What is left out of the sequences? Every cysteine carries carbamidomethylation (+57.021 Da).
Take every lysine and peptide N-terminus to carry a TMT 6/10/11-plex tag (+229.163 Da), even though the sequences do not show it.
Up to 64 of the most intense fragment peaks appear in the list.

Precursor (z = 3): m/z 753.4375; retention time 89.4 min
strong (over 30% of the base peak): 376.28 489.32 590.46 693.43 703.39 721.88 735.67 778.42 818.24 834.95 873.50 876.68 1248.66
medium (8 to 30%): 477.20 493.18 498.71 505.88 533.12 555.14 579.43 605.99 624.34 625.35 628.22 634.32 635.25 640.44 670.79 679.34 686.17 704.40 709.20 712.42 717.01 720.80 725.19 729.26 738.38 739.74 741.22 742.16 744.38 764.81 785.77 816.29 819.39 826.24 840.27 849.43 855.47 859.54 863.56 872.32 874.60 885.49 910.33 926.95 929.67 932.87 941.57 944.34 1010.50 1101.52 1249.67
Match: TSDTIAPWFHGILTLK
Probability correct: 0.99
Error: +1.3 ppm
Intensity explained: 64%
Species: Homo sapiens
Neutral mass: 2257.291 Da
Peaks accounted for:
- y1+, 376.28
- y2+, 489.32
- y7++, 505.88
- b3+, 533.12
- y8++, 579.43
- y3+, 590.46
- b4+, 634.32
- b10++, 693.43
- y4+, 703.39
- y4+ iso1, 704.40
- y10++, 720.80
- b11++, 721.88
- b5-H2O+, 729.26
- b12++, 778.42
- y5+, 816.29
- b6+, 818.24
- b6+ iso1, 819.39
- b13++, 834.95
- y13++, 863.56
- y6+, 873.50
- y6+ iso1, 874.60
- b14-H2O++, 876.68
- b14++, 885.49
- y7+, 1010.50
- b8+, 1101.52
- b9+, 1248.66
- b9+ iso1, 1249.67

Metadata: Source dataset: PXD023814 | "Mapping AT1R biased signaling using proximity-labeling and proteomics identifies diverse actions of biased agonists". Species sampled: Homo sapiens. Recorded for this sample: material: cells (streptavidin-enriched proximity-labeled proteins); genotype: doxycycline-inducible AT1R-APEX overexpression; extract: biotin-streptavidin enrichment; method: TMT multiplexed labeling, Orbitrap. The peptides come from proteins digested with trypsin. Dissociation method: CID. Fragments were measured at unit resolution, so match them within 0.5 m/z.